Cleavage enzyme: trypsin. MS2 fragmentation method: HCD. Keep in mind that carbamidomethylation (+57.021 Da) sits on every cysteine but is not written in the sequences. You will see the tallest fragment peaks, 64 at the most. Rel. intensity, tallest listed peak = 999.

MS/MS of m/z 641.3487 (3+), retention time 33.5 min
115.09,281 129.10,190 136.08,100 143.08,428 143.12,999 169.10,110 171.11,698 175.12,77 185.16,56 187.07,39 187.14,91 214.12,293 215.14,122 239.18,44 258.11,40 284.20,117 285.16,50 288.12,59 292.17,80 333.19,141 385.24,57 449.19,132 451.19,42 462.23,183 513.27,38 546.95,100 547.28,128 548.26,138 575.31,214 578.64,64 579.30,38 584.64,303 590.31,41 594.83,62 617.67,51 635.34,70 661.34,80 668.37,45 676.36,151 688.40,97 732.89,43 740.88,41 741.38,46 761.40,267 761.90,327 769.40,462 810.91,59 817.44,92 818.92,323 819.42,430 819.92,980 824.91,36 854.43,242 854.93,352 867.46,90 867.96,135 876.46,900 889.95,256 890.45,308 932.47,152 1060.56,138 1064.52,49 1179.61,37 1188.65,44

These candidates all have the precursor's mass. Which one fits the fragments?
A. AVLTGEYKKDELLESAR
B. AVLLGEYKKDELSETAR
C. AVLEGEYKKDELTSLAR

Answer: A

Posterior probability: 0.99
Ions assigned:
143.12,a2
819.92,y14(2+)
876.46,y15(2+)
171.11,b2
769.40,y13(2+)
584.64,y15(3+)
575.31,y5
462.23,y4
932.47,y8
676.36,y11(2+)
333.19,y3
1060.56,y9
867.96,y15-NH3(2+)
547.28,y14(3+) M+1
215.14,int. LT
284.20,b3
136.08,immonium Y
546.95,y14(3+)
688.40,y6
817.44,y7
187.14,int. LT-CO
867.46,y15-H2O(2+)
292.17,int. YK
175.12,y1
635.34,p-H2O(3+)
594.83,y10(2+)
810.91,y14-H2O(2+)
288.12,int. TGE
385.24,b4
617.67,y16(3+)
741.38,y12(2+) M+1
1188.65,y10
451.19,int. TGEY
740.88,y12(2+)
187.07,int. GE